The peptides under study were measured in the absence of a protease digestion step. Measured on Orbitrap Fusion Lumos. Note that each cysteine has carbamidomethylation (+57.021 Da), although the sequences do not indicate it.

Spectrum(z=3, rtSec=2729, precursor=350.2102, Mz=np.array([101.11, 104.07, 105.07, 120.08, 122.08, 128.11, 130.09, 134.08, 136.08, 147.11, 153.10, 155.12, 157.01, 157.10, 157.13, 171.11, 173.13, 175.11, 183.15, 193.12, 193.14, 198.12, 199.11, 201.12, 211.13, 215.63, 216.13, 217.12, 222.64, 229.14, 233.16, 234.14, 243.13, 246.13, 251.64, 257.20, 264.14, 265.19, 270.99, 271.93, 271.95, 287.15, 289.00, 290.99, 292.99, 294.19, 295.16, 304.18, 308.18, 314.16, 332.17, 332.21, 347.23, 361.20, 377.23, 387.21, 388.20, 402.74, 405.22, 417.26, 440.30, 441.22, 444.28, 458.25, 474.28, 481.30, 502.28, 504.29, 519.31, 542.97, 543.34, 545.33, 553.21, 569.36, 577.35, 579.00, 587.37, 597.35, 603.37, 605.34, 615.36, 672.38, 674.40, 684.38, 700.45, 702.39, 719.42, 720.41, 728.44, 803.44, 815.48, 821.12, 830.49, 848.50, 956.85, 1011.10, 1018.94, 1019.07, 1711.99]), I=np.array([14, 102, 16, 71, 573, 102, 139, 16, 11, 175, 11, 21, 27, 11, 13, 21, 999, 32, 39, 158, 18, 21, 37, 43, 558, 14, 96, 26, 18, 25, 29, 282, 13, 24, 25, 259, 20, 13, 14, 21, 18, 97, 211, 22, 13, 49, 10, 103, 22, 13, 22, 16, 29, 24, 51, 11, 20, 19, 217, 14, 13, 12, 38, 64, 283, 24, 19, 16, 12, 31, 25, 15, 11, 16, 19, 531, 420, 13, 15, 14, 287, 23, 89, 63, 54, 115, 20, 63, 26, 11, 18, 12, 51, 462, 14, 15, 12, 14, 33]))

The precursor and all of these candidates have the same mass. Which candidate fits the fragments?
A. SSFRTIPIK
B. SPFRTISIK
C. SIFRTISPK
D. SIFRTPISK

D; SIFRTPISK. Tally of matched b and y ions: 2 for A, 5 for B, 9 for C and 13 for D.

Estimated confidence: 99%
Fragment ions: {"101.11": "immonium K", "120.08": "immonium F", "130.09": "y1-NH3", "147.11": "y1", "173.13": "a2", "201.12": "b2", "216.13": "y2-H2O", "217.12": "y2-NH3", "222.64": "y4++", "234.14": "y2", "347.23": "y3", "387.21": "internal-FRT-H2O", "405.22": "internal-FRT", "417.26": "internal-IFR", "444.28": "y4", "481.30": "y8++", "502.28": "internal-FRTP", "504.29": "b4", "545.33": "y5", "577.35": "a5", "605.34": "b5", "674.40": "a6", "684.38": "b6-H2O", "702.39": "b6", "815.48": "b7", "830.49": "y7-H2O", "848.50": "y7"}